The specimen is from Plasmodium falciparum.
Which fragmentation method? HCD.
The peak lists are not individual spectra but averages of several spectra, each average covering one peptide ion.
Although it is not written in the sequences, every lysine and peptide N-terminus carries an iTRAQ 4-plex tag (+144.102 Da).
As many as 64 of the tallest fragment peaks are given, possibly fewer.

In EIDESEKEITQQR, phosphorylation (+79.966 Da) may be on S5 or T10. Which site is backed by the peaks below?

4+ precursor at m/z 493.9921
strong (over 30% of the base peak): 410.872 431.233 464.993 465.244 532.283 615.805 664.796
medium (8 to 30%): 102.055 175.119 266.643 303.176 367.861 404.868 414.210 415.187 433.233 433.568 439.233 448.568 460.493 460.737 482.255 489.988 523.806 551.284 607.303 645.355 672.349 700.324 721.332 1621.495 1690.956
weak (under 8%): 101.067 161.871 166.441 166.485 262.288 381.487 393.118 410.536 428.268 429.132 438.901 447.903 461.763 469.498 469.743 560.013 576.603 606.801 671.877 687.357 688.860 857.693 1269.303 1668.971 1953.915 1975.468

y4 at 532.283, y5 at 645.355 and b8(2+) at 664.796: consistent with S5, not with T10. S5 is the modified position, so the peptide reads EIDES(+79.97)EKEITQQR.

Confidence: high, 99%
Ion assignments: 102.055 = immonium E, 175.119 = y1, 266.643 = y4(2+), 303.176 = y2, 414.210 = y3-NH3, 431.233 = y3, 469.498 = p-H3PO4(4+), 469.743 = p-H3PO4(4+)+i, 523.806 = y7(2+), 532.283 = y4, 551.284 = b7-H3PO4(2+), 615.805 = b8-H3PO4(2+), 645.355 = y5, 664.796 = b8(2+), 672.349 = b9-H3PO4(2+), 687.357 = y10-H3PO4(2+), 700.324 = b5-H3PO4, 721.332 = b9(2+)